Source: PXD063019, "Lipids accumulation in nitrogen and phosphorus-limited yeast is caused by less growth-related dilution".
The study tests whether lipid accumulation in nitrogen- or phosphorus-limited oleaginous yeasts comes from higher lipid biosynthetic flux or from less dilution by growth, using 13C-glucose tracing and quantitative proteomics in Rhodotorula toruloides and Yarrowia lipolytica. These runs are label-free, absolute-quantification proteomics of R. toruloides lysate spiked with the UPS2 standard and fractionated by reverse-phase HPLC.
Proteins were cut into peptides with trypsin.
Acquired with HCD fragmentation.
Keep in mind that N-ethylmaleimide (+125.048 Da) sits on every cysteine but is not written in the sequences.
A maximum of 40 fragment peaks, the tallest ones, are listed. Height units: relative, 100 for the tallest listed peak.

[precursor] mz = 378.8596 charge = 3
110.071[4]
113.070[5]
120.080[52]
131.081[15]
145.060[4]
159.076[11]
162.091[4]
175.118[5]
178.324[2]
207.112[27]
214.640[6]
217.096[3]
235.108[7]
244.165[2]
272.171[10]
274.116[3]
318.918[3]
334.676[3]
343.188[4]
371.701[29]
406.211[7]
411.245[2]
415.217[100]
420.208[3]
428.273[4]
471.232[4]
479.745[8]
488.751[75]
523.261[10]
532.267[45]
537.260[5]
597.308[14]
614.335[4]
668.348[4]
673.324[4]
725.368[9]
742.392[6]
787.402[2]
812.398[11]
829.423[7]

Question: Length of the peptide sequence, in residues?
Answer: The peptide is 11 residues long.

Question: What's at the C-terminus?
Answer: R = arginine.

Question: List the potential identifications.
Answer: ASFSGAGERPR
Confidence: 99%

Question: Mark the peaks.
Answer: 120.080 -> F immonium; 131.081 -> a2; 145.060 -> SG internal; 159.076 -> b2; 175.118 -> y1; 207.112 -> SF-CO internal; 214.640 -> y3^2+; 217.096 -> SF-H2O internal; 235.108 -> SF internal; 272.171 -> y2; 334.676 -> y6-NH3^2+; 343.188 -> y6^2+; 371.701 -> y7^2+; 406.211 -> y8-H2O^2+; 411.245 -> y3-NH3; 415.217 -> y8^2+; 428.273 -> y3; 479.745 -> y9-H2O^2+; 488.751 -> y9^2+; 523.261 -> y10-H2O^2+; 532.267 -> y10^2+; 597.308 -> y5-NH3; 614.335 -> y5; 668.348 -> y6-NH3; 725.368 -> y7-NH3; 742.392 -> y7; 812.398 -> y8-NH3; 829.423 -> y8

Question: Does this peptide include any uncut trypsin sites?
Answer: No site was missed.

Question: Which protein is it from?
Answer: Proteophosphoglycan ppg4 (AAT19DRAFT_9921, A0A2T0A1C1, Rhodotorula toruloides), residues 784 to 794 (shared; other genes: 3).